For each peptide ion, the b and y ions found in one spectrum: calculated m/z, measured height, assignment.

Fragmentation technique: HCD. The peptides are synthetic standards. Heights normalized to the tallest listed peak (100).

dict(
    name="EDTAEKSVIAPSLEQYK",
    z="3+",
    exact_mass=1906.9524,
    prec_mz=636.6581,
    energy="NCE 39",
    msms={147.113: (29, "y1"), 245.077: (20, "b2"), 310.176: (42, "y2"), 346.124: (9, "b3"), 417.162: (13, "b4"), 432.727: (49, "y7 2+"), 438.235: (30, "y3"), 546.204: (17, "b5"), 567.277: (32, "y4"), 674.299: (13, "b6"), 680.361: (36, "y5"), 761.331: (27, "b7"), 767.393: (85, "y6"), 860.400: (21, "b8"), 864.446: (100, "y7"), 935.483: (23, "y8"), 973.484: (8, "b9")}
)

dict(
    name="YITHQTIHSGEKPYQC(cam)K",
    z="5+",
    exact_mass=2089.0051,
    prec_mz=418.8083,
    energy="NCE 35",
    msms={147.113: (26, "y1"), 258.134: (4, "b4 2+"), 277.155: (7, "b2"), 307.143: (59, "y2"), 318.157: (3, "y7 3+"), 348.163: (54, "y5 2+"), 372.687: (3, "b6 2+"), 380.193: (5, "b10 3+"), 411.861: (28, "y10 3+"), 412.210: (20, "y6 2+"), 423.207: (4, "b11 3+"), 435.202: (18, "y3"), 483.238: (5, "y12 3+"), 505.242: (16, "y8 2+"), 515.261: (6, "b4"), 548.758: (57, "y9 2+"), 571.611: (27, "y14 3+"), 598.265: (35, "y4"), 605.293: (16, "y15 3+"), 617.288: (30, "y10 2+"), 634.307: (5, "b11 2+"), 673.830: (8, "y11 2+"), 695.318: (100, "y5"), 788.383: (13, "y13 2+"), 823.413: (9, "y6"), 1009.477: (11, "y8"), 1096.509: (10, "y9")}
)

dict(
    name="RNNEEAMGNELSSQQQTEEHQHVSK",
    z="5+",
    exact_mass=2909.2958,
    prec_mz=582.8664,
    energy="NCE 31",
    msms={147.113: (17, "y1"), 234.145: (19, "y2"), 257.622: (7, "b4 2+"), 271.151: (8, "b2"), 322.143: (8, "b5 2+"), 333.213: (6, "y3"), 357.662: (6, "b6 2+"), 385.194: (31, "b3"), 423.182: (6, "b7 2+"), 451.693: (6, "b8 2+"), 470.272: (9, "y4"), 497.241: (7, "y8 2+"), 514.237: (65, "b4"), 547.765: (36, "y9 2+"), 573.236: (25, "b10 2+"), 611.794: (18, "y10 2+"), 643.279: (77, "b5"), 675.823: (17, "y11 2+"), 714.317: (100, "b6"), 735.390: (9, "y6"), 739.853: (16, "y12 2+"), 783.369: (34, "y13 2+"), 826.885: (93, "y14 2+"), 845.357: (19, "b7"), 864.432: (11, "y7"), 883.427: (30, "y15 2+"), 902.378: (12, "b8"), 947.948: (9, "y16 2+"), 1033.480: (10, "y18 2+"), 1094.522: (10, "y9")}
)